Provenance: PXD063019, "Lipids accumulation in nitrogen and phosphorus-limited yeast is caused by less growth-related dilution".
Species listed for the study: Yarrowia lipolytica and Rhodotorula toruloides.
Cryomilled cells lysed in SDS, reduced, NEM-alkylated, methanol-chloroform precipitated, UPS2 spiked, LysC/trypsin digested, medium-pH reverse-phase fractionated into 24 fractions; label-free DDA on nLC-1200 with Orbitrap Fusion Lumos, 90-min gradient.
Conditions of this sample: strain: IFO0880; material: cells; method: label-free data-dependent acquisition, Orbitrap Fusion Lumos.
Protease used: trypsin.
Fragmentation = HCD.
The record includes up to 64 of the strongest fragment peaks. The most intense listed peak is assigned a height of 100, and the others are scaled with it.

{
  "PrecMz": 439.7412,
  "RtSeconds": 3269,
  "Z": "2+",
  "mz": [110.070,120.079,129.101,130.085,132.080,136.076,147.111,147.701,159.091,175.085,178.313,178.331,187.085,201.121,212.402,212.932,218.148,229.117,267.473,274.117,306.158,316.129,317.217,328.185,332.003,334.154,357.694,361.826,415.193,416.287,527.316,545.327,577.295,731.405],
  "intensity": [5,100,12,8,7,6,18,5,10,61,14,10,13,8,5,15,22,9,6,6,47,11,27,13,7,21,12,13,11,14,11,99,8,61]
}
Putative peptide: FWEVVAK
Conf.: 0.99
Modifications: none
Molecular formula: C44H63N9O10
Intensity explained: 74%
Bonds covered: 6 of 6
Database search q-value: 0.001
Neutral mass: 877.468 Da
Order not fixed by the main ion series: none
Fragment ions:
immonium F	120.079
y5	545.327
y6	731.405
a2	306.158
y3	317.217
y2	218.148
b2	334.154
y1	147.111
y4	416.287
EVV internal	328.185
y1-H2O	129.101
y6-NH3++	357.694
WEV internal	415.193
WE internal	316.129
y5-H2O	527.316
immonium W	159.091
EV internal	229.117
y1-NH3	130.085
y2-NH3	201.121